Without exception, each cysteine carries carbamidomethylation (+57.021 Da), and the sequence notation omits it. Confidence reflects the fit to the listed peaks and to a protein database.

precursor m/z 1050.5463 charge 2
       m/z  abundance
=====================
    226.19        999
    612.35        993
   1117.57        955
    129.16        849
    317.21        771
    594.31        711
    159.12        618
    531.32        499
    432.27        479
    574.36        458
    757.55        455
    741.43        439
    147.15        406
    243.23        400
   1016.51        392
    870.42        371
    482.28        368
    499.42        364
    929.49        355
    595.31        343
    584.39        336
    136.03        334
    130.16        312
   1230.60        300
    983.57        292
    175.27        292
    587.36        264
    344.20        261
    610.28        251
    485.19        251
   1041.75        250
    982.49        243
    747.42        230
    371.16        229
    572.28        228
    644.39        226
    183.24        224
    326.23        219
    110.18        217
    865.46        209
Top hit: CIN[Ammonia-loss]KLEEITSGDLIVDGLK, fair, 75%
Measured neutral mass: 2099.078 Da
Fragment annotation: y1-H2O = 129.16, y1 = 147.15, y2-NH3 = 243.23, y3 = 317.21, b3 = 371.16, y4 = 432.27, b4-NH3 = 482.28, b4 = 499.42, y5 = 531.32, a5 = 584.39, b5-H2O = 594.31, b5-H2O iso1 = 595.31, b5 = 612.35, y6 = 644.39, b6 = 741.43, y7 = 757.55, y16++ = 865.46, b7 = 870.42, y9 = 929.49, b8 = 983.57, y10 = 1016.51, precursor-H2O++ = 1041.75, y11 = 1117.57, y12 = 1230.60

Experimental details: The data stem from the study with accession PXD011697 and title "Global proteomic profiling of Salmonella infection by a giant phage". The sample: organism: Salmonella enterica serovar Typhimurium; material: cells; medium: M9CA medium with glucose. The peptides result from digestion with trypsin. Recorded on Orbitrap Fusion Lumos. Fragment masses are of low resolution, good to about 0.5 m/z.